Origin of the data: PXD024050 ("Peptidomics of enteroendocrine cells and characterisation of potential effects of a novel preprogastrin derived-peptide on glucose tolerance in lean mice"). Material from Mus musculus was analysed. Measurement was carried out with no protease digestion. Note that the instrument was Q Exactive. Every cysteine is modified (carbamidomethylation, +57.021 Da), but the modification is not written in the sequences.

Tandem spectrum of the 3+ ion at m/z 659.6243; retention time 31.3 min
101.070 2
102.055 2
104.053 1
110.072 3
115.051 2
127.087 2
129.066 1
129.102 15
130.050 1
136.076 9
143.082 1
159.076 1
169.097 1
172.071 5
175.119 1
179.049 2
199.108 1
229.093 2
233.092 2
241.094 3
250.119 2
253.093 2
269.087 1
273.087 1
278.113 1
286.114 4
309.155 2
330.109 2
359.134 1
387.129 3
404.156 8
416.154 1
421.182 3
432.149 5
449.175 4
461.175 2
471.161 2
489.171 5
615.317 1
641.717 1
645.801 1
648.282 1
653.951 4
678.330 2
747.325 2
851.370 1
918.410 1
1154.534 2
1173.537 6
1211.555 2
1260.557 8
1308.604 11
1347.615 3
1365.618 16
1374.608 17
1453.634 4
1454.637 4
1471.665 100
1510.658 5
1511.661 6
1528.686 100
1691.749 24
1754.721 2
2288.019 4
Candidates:
#1 GGGGGGDPGGGQRAFTAAAGAAGC	90%
Modified residues: only the fixed ones
Molecular formula: C78H121N29O30S
Monoisotopic mass: 1975.8555 Da
Explained intensity: 42%
Backbone bonds with an ion: 9 of 23
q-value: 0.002
Precursor neutral mass: 1975.851 Da
Residues whose order the peaks leave open: G6-G9, G11-T16, A19-G23
Fragment ions: 179.049 -> y1, 648.282 -> y8, 1308.604 -> y14, 1365.618 -> y15, 1691.749 -> y19, 115.051 -> b2, 172.071 -> b3, 229.093 -> b4, 286.114 -> b5, 1471.665 -> b18, 645.801 -> y14-18^2, 1347.615 -> y15-18, 1454.637 -> b18-17, 653.951 -> prec-17^3, 129.066 -> int AG, 143.082 -> int AA, 101.070 -> immonium Q
Another precursor seems to contribute: GGGNYGPGGSGGSGGYGGRSRY/3 at m/z 659.62, with 449.175 -> b5, 1173.537 -> y12, 1374.608 -> y15, 1528.686 -> y17